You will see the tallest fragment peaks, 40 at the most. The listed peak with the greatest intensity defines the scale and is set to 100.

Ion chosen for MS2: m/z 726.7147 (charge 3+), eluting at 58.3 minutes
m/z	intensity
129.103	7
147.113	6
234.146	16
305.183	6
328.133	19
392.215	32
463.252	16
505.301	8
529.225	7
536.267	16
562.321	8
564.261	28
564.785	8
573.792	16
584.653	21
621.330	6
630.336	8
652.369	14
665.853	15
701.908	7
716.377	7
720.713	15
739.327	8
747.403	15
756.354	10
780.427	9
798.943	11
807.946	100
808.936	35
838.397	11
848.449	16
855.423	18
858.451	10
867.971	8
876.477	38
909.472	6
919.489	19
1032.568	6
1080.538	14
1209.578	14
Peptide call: C(pyrocam)LAVHPDRITIATGQVAGTSK
P(correct): 70%
Other candidates: none in contention
Observed mass: 2177.122 Da
Fragment matches: y1-H2O at 129.103, y1 at 147.113, y2 at 234.146, b3 at 328.133, y4 at 392.215, y5 at 463.252, a5 at 536.267, y6 at 562.321, b5 at 564.261, b10-H2O^2 at 564.785, b10^2 at 573.792, b11-H2O^2 at 621.330, b11^2 at 630.336, b12^2 at 665.853, y14^2 at 701.908, b13^2 at 716.377, prec-H2O^3 at 720.713, y8 at 747.403, y16-H2O^2 at 798.943, y16^2 at 807.946, y9 at 848.449, b16^2 at 858.451, y17-NH3^2 at 867.971, y17^2 at 876.477, y10 at 919.489, y11 at 1032.568

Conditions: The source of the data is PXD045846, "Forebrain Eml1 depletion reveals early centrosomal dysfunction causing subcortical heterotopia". Organism of origin: Mus musculus. Digestion enzyme: trypsin. The instrument was Q Exactive, and the fragmentation method was HCD.